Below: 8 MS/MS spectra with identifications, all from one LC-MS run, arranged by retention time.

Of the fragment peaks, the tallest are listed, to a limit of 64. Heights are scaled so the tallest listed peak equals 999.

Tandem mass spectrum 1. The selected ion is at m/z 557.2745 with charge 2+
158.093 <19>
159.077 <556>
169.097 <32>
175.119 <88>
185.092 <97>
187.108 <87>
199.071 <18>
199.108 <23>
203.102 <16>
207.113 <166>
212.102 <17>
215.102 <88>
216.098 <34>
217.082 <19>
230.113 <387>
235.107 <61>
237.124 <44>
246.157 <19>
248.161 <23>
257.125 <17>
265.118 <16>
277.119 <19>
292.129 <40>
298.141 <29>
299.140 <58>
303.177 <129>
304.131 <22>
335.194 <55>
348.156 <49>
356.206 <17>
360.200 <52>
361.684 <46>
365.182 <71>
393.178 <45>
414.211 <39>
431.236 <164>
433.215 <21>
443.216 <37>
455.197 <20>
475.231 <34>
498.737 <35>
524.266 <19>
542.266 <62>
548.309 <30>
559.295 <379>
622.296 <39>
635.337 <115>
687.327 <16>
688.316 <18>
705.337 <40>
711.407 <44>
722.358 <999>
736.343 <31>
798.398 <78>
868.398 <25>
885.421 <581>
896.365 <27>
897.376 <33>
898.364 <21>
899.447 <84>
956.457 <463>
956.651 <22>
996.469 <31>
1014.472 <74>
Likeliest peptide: VDTYSNVSTK
ID confidence: strong
Explained intensity: 12%; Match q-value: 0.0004
Assignments: {"635.337": "y6", "215.102": "b2", "187.108": "a2", "899.447": "y8", "798.398": "y7", "1014.472": "y9", "335.194": "y3", "498.737": "y9-H2O++", "996.469": "y9-H2O", "548.309": "y5", "298.141": "b3-H2O", "248.161": "y2"}

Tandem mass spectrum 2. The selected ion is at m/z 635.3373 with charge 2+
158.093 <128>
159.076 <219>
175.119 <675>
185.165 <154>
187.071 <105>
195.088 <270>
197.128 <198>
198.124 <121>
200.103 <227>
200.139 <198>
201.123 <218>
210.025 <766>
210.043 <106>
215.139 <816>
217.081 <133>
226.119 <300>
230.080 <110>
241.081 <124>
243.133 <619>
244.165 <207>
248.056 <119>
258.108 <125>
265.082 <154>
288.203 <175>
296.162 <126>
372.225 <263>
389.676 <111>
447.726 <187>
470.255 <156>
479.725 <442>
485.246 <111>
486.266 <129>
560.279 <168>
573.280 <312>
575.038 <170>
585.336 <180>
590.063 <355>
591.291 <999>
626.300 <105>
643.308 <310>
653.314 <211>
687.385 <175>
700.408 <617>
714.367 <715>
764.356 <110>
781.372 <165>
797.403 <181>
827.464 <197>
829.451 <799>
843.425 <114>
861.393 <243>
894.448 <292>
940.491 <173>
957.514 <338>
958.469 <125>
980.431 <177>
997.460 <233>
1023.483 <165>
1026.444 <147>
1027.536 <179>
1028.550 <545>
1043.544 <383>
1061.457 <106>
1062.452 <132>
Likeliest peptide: LEEALEVNPQK
ID confidence: very strong
Explained intensity: 18%; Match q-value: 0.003
Assignments: {"215.139": "a2", "714.367": "y6", "243.133": "b2", "372.225": "y3", "827.464": "y7", "585.336": "y5", "1027.536": "y9", "486.266": "y4"}

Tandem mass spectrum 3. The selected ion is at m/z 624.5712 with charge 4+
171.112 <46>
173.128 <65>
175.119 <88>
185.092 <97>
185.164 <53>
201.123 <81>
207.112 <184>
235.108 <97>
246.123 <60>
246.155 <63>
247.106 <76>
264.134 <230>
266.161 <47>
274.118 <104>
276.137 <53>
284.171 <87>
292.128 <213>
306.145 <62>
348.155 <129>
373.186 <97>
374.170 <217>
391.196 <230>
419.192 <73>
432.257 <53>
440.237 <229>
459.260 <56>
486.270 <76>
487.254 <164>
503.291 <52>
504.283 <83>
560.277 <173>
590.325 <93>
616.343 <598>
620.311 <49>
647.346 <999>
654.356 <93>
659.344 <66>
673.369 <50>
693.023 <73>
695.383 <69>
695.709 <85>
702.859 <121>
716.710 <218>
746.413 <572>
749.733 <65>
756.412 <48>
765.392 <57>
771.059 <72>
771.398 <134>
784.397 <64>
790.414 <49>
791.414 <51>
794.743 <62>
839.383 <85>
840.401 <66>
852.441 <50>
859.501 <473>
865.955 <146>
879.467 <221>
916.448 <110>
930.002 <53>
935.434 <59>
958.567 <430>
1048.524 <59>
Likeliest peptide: [Acetyl]-AAYAAM[Oxidation]KPTKPGLEEPQEQIHK
ID confidence: strong
Explained intensity: 25%; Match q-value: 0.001
Assignments: {"440.237": "y7++", "879.467": "y7", "716.710": "y19+++", "560.277": "y9-H2O++", "865.955": "y15++", "771.398": "y20+++ isotope", "348.155": "b3", "702.859": "y12++", "185.092": "b2", "654.356": "y5", "284.171": "y2", "693.023": "y18+++", "419.192": "b4", "771.059": "y20+++", "794.743": "y21+++", "306.145": "int AYA", "765.392": "y6-NH3", "930.002": "y16++", "620.311": "parent-NH3++++", "266.161": "y2-H2O"}
Likely co-fragmented peptide: QYVLVGSAGTVR [z=2] - y1 175.119, b2 292.128, b3 391.196, y4 432.257, y5 503.291, b4 504.283, y6 590.325, y7 647.346, y8 746.413, y9 859.501, y10 958.567

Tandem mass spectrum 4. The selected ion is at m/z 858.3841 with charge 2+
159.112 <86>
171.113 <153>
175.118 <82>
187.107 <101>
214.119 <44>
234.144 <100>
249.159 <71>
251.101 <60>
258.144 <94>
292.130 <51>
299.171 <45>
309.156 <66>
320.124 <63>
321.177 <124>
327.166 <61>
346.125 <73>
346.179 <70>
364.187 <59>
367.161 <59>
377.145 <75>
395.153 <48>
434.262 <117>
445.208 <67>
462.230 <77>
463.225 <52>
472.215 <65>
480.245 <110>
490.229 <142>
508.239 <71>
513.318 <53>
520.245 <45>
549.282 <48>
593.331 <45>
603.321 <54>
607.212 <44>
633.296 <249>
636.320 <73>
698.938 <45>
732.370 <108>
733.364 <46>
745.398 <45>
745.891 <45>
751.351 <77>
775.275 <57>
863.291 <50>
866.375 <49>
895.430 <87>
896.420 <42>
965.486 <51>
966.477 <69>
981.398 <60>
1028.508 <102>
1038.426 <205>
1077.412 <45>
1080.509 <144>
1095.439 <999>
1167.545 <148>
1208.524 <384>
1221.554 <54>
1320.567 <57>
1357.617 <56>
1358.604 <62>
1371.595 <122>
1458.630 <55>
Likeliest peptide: LGSSYLGGDDDSDLSSK
ID confidence: very strong
Explained intensity: 54%; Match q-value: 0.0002
Assignments: {"1095.439": "y11", "1208.524": "y12", "1038.426": "y10", "171.113": "b2", "490.229": "b5-H2O", "321.177": "y3", "1371.595": "y13", "434.262": "y4", "480.245": "a5", "234.144": "y2", "258.144": "b3", "751.351": "y7", "636.320": "y6", "508.239": "b5", "346.179": "int SYL-H2O", "327.166": "b4-H2O", "251.101": "int SY", "981.398": "y9", "364.187": "int SYL", "1458.630": "y14", "603.321": "b6-H2O", "866.375": "y8", "549.282": "y5", "395.153": "int GSSY"}

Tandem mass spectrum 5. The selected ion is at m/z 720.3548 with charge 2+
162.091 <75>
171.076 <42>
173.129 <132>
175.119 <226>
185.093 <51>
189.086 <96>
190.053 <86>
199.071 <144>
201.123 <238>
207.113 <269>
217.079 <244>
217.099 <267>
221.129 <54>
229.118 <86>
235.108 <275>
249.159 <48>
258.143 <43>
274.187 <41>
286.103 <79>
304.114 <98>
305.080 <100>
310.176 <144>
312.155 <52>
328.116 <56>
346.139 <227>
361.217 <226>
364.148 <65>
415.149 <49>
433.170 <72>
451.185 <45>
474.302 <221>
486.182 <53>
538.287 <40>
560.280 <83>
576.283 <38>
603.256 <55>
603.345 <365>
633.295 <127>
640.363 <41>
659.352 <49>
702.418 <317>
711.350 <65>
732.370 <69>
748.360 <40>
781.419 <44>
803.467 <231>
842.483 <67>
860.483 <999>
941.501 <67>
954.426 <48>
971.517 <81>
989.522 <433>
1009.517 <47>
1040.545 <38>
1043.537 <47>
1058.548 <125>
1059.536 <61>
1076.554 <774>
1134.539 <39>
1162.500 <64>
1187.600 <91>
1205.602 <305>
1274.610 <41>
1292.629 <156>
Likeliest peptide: FSESEGTVELSVR
ID confidence: very strong
Explained intensity: 75%; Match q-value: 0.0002
Assignments: {"860.483": "y8", "1076.554": "y10", "989.522": "y9", "603.345": "y5", "702.418": "y6", "1205.602": "y11", "235.108": "b2", "207.113": "a2", "217.099": "b2-H2O", "201.123": "int TV", "803.467": "y7", "346.139": "b3-H2O", "361.217": "y3", "175.119": "y1", "474.302": "y4", "1292.629": "y12", "173.129": "int TV-CO", "1058.548": "y10-H2O", "304.114": "int SES", "1187.600": "y11-H2O", "229.118": "int VE", "971.517": "y9-H2O", "286.103": "int SES-H2O", "433.170": "b4-H2O", "842.483": "y8-H2O", "364.148": "b3", "711.350": "parent-H2O++", "1059.536": "y10-NH3", "451.185": "b4", "258.143": "int GTV", "274.187": "y2", "1274.610": "y12-H2O"}

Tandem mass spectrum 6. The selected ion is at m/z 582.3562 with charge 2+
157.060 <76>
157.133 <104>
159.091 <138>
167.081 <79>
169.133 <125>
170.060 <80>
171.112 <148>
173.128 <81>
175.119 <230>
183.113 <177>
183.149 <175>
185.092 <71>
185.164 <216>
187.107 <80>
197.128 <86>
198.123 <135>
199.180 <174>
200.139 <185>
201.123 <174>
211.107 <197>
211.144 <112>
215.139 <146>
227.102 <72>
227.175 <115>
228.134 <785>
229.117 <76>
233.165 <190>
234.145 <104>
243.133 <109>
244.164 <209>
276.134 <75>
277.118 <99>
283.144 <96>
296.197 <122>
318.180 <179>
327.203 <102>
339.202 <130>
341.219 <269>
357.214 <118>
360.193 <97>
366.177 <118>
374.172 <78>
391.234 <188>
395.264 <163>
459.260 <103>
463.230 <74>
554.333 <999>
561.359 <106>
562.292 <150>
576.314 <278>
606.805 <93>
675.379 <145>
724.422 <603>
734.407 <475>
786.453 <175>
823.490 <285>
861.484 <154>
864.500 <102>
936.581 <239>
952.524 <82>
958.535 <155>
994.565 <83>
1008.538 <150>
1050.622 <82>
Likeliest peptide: LNLVYTLLSK
ID confidence: very strong
Explained intensity: 27%; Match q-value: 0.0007
Assignments: {"228.134": "b2", "724.422": "y6", "823.490": "y7", "341.219": "b3", "936.581": "y8", "211.107": "b2-NH3", "200.139": "a2", "561.359": "y5", "234.145": "y2", "327.203": "int NLV", "1050.622": "y9"}

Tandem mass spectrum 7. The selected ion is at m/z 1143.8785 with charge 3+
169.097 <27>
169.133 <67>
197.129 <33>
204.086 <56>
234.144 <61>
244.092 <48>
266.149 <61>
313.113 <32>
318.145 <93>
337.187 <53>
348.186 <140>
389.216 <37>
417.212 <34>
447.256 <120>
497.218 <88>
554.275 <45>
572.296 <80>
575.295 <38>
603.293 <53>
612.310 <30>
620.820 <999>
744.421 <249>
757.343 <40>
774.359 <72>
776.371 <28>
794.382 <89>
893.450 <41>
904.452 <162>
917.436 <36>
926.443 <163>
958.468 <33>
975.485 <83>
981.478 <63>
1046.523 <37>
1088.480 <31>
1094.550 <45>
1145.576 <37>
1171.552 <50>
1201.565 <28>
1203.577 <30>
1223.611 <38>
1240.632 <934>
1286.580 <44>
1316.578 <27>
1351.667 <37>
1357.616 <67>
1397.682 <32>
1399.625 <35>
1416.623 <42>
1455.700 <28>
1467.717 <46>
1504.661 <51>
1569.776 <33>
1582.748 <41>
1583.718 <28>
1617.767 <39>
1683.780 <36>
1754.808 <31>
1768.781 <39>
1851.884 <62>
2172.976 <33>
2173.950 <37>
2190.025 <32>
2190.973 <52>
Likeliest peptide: GYPVWGNPNSVDAFLNENSQPPAAC[Carbamidomethyl]PSIVNSK
ID confidence: very strong
Explained intensity: 76%; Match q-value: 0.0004
Assignments: {"620.820": "y12++", "1240.632": "y12", "744.421": "y7", "904.452": "y8", "348.186": "y3", "447.256": "y4", "318.145": "b3", "497.218": "int PPAAC[Carbamidomethyl]", "975.485": "y9", "572.296": "y11++", "774.359": "b7", "169.133": "int PV-CO", "1357.616": "b13", "266.149": "int PPA", "234.144": "y2", "603.293": "b5", "337.187": "int PPAA", "1504.661": "b14", "1171.552": "b11", "244.092": "int NE", "1286.580": "b12", "1617.767": "b15", "575.295": "a5", "1223.611": "y12-NH3", "1351.667": "y13-NH3", "389.216": "a4", "1046.523": "y10", "417.212": "b4", "197.129": "int PV", "958.468": "y9-NH3", "1569.776": "y15", "2172.976": "b20-NH3", "612.310": "y12-NH3++", "776.371": "y15-H2O++", "169.097": "int PA"}

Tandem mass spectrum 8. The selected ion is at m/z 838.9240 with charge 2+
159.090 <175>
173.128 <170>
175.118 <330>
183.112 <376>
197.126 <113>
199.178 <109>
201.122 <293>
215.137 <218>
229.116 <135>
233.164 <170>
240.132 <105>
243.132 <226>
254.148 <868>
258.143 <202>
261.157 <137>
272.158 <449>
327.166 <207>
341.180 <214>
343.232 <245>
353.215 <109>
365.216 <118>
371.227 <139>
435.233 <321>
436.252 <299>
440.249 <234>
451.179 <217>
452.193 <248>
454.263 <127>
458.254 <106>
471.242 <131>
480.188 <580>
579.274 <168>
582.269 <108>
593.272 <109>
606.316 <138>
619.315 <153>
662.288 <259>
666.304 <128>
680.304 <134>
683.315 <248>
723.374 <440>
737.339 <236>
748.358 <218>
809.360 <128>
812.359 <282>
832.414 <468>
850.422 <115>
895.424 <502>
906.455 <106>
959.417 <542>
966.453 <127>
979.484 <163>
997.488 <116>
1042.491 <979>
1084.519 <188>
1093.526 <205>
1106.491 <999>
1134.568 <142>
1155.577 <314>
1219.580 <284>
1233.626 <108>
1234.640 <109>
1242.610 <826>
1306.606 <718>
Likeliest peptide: ISAVSIFFETM[Oxidation]PYR
ID confidence: very strong
Explained intensity: 61%; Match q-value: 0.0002
Assignments: {"1106.491": "y8", "1042.491": "y8-CH4SO", "254.148": "b3-H2O", "1242.610": "b11", "1306.606": "y10", "959.417": "y7", "895.424": "y7-CH4SO", "272.158": "b3", "183.112": "b2-H2O", "175.118": "y1", "435.233": "y3", "1155.577": "y9-CH4SO", "201.122": "b2", "1219.580": "y9", "812.359": "y6", "683.315": "y5", "343.232": "a4", "440.249": "b5-H2O", "748.358": "y6-CH4SO", "258.143": "int SAV", "173.128": "a2", "233.164": "int IF-CO", "619.315": "y5-CH4SO", "371.227": "b4", "261.157": "int IF", "353.215": "b4-H2O", "582.269": "y4", "458.254": "b5", "240.132": "int SAV-H2O"}

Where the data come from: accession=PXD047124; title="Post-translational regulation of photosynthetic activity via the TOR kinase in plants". Origin (species): Nicotiana benthamiana. Agroinfiltrated leaves; biotin-labelled proteins enriched on streptavidin beads, or GFP-fusions immunoprecipitated with anti-GFP nanobody beads; on-bead or S-trap trypsin digestion; C18 nanoLC, Q Exactive Plus positive mode, top-10 DDA. Sample details: material: leaf; treatment: biotin labelling; time: 30 min; extract: streptavidin enrichment of biotinylated proteins. Digested with trypsin. The spectra were recorded with HCD fragmentation.